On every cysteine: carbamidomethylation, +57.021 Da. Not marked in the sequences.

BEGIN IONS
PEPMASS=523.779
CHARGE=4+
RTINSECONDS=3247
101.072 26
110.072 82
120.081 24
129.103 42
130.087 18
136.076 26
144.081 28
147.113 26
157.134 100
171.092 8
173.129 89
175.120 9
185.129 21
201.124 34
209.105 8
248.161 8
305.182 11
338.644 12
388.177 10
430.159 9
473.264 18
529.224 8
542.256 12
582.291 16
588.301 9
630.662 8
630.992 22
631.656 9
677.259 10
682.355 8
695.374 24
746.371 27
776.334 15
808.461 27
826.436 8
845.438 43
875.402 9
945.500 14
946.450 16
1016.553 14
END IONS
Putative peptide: ALQQGHENVVAHLINYGTK [0.99]
Mods: none; Calculated mass: 2091.0861 Da; Intensity explained: 52%; Cleavages seen: 10 of 18
Peaks accounted for:
157.134 → a2+
110.072 → imm(H)
129.103 → y1-H2O+
808.461 → y7+
147.113 → y1+
136.076 → imm(Y)
101.072 → imm(Q)
695.374 → y6+
185.129 → b2+
130.087 → y1-NH3+
473.264 → y8++
582.291 → y5+
1016.553 → y9+
305.182 → y3+
248.161 → y2+
209.105 → int(AH)
826.436 → y15++

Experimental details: The sample material stems from Homo sapiens. Conditions of this sample: material: liver tissue; method: LC-MS/MS, Q Exactive HF. Fragmentation | HCD.